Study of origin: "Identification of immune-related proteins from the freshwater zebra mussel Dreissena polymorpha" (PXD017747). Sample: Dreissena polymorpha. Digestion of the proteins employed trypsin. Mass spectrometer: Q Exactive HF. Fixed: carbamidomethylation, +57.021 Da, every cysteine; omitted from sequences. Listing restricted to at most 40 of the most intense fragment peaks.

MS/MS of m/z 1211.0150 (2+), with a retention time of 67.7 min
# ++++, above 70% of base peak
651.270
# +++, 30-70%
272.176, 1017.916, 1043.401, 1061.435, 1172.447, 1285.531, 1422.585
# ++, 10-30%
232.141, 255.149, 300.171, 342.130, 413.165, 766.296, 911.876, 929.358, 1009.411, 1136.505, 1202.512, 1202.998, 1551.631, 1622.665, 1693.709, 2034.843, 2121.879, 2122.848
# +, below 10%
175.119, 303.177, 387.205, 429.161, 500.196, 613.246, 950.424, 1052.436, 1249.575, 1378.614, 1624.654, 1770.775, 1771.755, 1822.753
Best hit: WISPDEAAEHLENYDGCMAGR - high, 99%
Calculated monoisotopic mass: 2420.0161 Da; Precursor mass error: -0.3 ppm; Intensity explained: 91%; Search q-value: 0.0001; Source protein: phosphoenolpyruvate carboxykinase (GTP) (DPMN_174514, A0A9D4E6I1); Species: Dreissena polymorpha
Peak annotations:
- y1, 175.12
- y2, 232.14
- y3, 303.18
- y6, 651.27
- y7, 766.30
- y8, 929.36
- y9, 1043.40
- y10, 1172.45
- y11, 1285.53
- y12, 1422.59
- y13, 1551.63
- y14, 1622.67
- y15, 1693.71
- y16, 1822.75
- y16 2+, 911.88
- y18, 2034.84
- y18 2+, 1017.92
- y19, 2121.88
- y19 2+, 1061.44
- b2, 300.17
- b3, 387.21
- b10, 1136.51
- b11, 1249.58
- b12, 1378.61
- b15, 1770.78
- y18-NH3 2+, 1009.41
- y19-H2O 2+, 1052.44
- a2, 272.18
- parent-NH3 2+, 1202.51
- int. PDE, 342.13
- int. PDEA, 413.17
- int. SPDE, 429.16
- int. PDEAAE, 613.25